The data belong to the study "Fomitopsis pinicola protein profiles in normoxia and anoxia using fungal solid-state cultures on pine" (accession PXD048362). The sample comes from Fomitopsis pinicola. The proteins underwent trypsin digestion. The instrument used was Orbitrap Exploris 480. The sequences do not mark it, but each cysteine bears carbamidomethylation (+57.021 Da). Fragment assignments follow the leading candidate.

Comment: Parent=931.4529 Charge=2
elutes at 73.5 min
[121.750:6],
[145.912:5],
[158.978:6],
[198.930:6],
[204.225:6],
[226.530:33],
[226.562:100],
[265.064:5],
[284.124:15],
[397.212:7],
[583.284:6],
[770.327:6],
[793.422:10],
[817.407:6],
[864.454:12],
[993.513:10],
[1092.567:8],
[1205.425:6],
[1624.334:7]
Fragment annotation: y4 = 583.284; y6 = 793.422; y7 = 864.454; y8 = 993.513; y9 = 1092.567; y15²⁺ = 817.407; b4 = 397.212; b8 = 770.327; int. DPA = 284.124
Peptide call: IDPADSGNVEAPLWSYK
How sure: 0.90
Mods: none; Molecular formula: C84H124N20O28; Theoretical neutral mass: 1860.8894 Da; Precursor mass error: +1.0 ppm; Bond coverage: 7 of 16; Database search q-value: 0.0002; Protein match: glucan 1,3-beta-glucosidase (FOMPIDRAFT_160915, S8EZE4); Position in protein: 599-615